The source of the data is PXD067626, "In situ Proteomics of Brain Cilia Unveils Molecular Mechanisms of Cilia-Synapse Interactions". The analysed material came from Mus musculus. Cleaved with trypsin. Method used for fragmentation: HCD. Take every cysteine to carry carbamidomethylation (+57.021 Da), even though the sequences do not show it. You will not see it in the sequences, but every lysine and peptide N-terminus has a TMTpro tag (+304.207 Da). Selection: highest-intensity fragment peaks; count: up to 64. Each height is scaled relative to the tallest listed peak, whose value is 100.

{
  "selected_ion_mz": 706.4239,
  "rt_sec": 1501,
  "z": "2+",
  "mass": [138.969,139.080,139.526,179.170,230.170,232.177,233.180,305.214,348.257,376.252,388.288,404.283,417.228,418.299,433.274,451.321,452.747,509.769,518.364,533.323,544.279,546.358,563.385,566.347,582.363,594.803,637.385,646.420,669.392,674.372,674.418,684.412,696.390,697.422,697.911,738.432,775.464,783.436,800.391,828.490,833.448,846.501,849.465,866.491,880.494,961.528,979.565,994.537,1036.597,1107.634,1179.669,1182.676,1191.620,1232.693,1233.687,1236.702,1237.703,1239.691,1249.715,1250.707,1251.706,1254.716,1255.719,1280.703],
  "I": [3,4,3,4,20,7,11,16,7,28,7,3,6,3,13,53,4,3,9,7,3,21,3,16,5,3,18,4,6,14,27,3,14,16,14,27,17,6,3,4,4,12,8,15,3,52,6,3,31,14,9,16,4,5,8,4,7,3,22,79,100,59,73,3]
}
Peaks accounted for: 451.321 (y1 +K), 566.347 (y2 +D), 637.385 (y3 +A), 738.432 (y4 +T), 866.491 (y5 +Q), 1036.597 (y7 +GL), 376.252 (b1 +A), 433.274 (b2 +G), 546.358 (b3 +L), 674.418 (b4 +Q), 775.464 (b5 +T), 846.501 (b6 +A), 961.528 (b7 +D), 849.465 (y5-NH3), 828.490 (b6-H2O), 348.257 (a1), 518.364 (a3), 646.420 (a4), 697.422 (parent-H2O^2+), 697.911 (parent-NH3^2+), 305.214 (tag ion)
Possible identities:
  AGLQTADK	confident, 99%
PTMs: only the fixed ones; Mass error: +0.3 ppm; Backbone bonds with an ion: 7 of 7; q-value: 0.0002; Protein match: Arf-GAP domain and FG repeat-containing protein 1 (Agfg1, Q8K2K6); Residues: 319-326; Precursor neutral mass: 1410.833 Da